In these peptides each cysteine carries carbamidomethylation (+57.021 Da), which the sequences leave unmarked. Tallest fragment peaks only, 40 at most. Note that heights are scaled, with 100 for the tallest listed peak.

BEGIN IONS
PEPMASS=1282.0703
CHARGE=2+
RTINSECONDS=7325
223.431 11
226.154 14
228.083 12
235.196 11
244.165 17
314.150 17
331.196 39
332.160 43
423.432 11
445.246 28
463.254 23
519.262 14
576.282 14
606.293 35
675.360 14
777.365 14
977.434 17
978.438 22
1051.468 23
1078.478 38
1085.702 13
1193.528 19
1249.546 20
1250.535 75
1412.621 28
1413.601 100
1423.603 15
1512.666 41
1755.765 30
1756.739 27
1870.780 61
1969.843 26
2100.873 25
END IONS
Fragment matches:
ion	m/z
y2-H2O	226.154
y2	244.165
y3	331.196
b3-H2O	332.160
b4-H2O	445.246
b4	463.254
y5	519.262
b5-H2O	576.282
y6	606.293
b6-H2O	675.360
y10	977.434
b9	1051.468
y11	1078.478
y12	1193.528
y13	1250.535
y14	1413.601
y15	1512.666
y17	1755.765
y18	1870.780
y19	1969.843
y20	2100.873
Interpretation: FTTIMVDNEVYGN[+0.9840]TGGQESGMSPK, probability 98%
Modified residues: deamidation on N13
Theoretical neutral mass: 2562.1254 Da
Error: +0.2 ppm
Share of listed intensity explained: 78%
Backbone bonds with an ion: 14 of 23
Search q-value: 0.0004
Precursor neutral mass: 2562.126 Da
Order taken from the database: F1-I4, N8-E9, G15-E18, G20-M21, P23-K24

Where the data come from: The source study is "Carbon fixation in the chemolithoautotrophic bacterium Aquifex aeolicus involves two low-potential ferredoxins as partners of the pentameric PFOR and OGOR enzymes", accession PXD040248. The sample was prepared from Aquifex aeolicus. The sample: strain: VF5; material: cells; medium: SME mineral medium with thiosulfate under H2/CO2; time: late exponential phase; extract: total protein extract (5% SDS), S-Trap digestion. Digestion was done with trypsin. Instrument: Q Exactive; fragmentation: HCD.